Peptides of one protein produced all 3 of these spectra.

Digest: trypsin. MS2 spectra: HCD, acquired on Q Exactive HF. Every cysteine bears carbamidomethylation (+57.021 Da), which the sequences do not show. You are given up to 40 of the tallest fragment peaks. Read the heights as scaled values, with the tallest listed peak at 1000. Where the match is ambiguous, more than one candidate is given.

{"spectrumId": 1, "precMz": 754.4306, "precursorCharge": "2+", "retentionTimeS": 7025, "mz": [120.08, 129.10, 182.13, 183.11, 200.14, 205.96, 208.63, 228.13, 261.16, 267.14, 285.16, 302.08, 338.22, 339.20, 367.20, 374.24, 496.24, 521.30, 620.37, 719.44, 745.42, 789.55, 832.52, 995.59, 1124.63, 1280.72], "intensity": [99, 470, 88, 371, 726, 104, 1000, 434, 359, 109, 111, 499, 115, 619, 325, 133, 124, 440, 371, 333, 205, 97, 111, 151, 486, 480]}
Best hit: QVGVEYLVVFLNK
Match probability: 99%
Other possibilities: none
Peak identities: 120.08 (imm(F)) | 129.10 (y1-H2O+) | 200.14 (a2+) | 228.13 (b2+) | 261.16 (y2+) | 267.14 (b3-H2O+) | 285.16 (b3+) | 367.20 (b4-NH3+) | 374.24 (y3+) | 496.24 (b5-NH3+) | 521.30 (y4+) | 620.37 (y5+) | 719.44 (y6+) | 745.42 (prec-H2O++) | 832.52 (y7+) | 995.59 (y8+) | 1124.63 (y9+) | 1280.72 (y11+)

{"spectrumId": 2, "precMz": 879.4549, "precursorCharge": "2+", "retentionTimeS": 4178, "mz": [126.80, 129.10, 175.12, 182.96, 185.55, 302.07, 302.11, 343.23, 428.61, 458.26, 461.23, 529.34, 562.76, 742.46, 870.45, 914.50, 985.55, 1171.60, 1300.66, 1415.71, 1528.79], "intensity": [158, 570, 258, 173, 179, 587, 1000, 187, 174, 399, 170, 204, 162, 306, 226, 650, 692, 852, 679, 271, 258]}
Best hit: KTLDEGEAGDNVGALLR
Match probability: 99%
Other possibilities: none
Peak identities: 175.12 (y1+) | 343.23 (b3+) | 458.26 (b4+) | 529.34 (y5+) | 742.46 (y7+) | 870.45 (prec-H2O++) | 914.50 (y9+) | 985.55 (y10+) | 1171.60 (y12+) | 1300.66 (y13+) | 1528.79 (y15+)

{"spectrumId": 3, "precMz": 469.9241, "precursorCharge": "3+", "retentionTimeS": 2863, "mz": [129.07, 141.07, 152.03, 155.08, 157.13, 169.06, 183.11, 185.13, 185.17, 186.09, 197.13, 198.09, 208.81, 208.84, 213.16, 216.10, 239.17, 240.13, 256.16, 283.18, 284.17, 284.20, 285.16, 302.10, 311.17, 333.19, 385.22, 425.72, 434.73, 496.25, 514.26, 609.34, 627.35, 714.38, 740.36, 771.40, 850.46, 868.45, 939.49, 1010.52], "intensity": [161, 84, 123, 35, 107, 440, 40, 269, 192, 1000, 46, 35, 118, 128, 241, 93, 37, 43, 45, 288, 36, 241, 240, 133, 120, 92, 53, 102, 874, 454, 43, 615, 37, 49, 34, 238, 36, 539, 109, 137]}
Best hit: GQVLAAPGSIETHK
Match probability: 99%
Other possibilities: none
Peak identities: 155.08 (internal PG) | 157.13 (internal LA-CO) | 169.06 (b2-NH3+) | 185.13 (internal LA) | 185.17 (internal VL-CO) | 186.09 (b2+) | 213.16 (internal VL) | 240.13 (internal AAP) | 256.16 (internal LAA) | 284.20 (internal VLA) | 285.16 (b3+) | 385.22 (y3+) | 425.72 (y8-H2O++) | 434.73 (y8++) | 496.25 (y4-H2O+) | 514.26 (y4+) | 609.34 (y5-H2O+) | 627.35 (y5+) | 714.38 (y6+) | 771.40 (y7+) | 868.45 (y8+) | 939.49 (y9+) | 1010.52 (y10+)

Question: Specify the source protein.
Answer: Elongation factor Tu (tuf, A0A3S6QPR2, Liquorilactobacillus hordei).

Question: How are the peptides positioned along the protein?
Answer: QVGVEYLVVFLNK (125-137), KTLDEGEAGDNVGALLR (265-281), GQVLAAPGSIETHK (291-304).

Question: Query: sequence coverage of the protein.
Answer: Coverage by residue: 44 of 395 (11%).